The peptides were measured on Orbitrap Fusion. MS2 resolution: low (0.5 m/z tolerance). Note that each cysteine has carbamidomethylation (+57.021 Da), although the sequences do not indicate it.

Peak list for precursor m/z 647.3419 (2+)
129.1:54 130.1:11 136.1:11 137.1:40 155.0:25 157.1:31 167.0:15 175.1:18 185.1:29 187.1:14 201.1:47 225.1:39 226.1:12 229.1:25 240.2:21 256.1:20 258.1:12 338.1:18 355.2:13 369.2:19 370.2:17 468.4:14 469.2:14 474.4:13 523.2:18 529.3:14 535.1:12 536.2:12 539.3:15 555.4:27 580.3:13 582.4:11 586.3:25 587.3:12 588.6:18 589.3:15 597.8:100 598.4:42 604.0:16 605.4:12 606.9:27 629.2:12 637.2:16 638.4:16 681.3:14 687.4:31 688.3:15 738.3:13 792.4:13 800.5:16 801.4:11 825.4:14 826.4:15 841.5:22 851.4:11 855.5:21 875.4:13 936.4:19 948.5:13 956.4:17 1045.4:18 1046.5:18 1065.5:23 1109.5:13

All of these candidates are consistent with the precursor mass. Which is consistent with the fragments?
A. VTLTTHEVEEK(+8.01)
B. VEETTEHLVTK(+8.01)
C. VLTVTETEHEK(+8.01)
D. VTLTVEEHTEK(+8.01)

Answer: B
b and y ions matched in the spectrum: 3 for A, 10 for B, 2 for C and 3 for D.

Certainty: 99%
Matched peaks:
y1 155.0
y2 256.1
y3 355.2
y4 468.4
y5 605.4
y8 936.4
y9 1065.5
y10^2 597.8
b2 229.1
b7 826.4
y1-H2O 137.1
y3-NH3 338.1
a2 201.1